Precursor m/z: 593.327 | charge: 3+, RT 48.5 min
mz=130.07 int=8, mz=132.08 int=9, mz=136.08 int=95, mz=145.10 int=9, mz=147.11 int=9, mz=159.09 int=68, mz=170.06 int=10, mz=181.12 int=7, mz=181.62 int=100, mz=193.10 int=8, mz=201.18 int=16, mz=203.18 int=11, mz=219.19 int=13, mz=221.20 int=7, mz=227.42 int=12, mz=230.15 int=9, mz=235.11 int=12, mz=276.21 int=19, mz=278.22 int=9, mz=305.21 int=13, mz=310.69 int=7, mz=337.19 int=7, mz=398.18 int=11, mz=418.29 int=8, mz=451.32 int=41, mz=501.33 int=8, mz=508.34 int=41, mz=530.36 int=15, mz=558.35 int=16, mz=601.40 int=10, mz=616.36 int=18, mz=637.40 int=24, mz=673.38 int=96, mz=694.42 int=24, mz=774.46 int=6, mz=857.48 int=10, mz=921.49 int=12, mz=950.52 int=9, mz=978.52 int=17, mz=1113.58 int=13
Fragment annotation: 451.32 [y1] | 637.40 [y2] | 857.48 [y4] | 501.33 [b2] | 673.38 [b3] | 921.49 [b5] | 978.52 [b6] | 310.69 [y2-NH3++] | 950.52 [a6] | 136.08 [immonium Y] | 159.09 [immonium W]
Match: [iTRAQ8plex]-PVD[Carbamidomethyl]FTGYWK[iTRAQ8plex]
Probability: 65%
Observed mass: 1776.959 Da

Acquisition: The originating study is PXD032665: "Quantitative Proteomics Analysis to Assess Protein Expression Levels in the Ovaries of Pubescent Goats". Organism(s): Capra hircus. Sample conditions: strain: Anhui white goat; material: ovary; itraq mix: prepubertal and pubertal ovaries. Protease for the digest: trypsin. The peptides were measured on Q Exactive HF.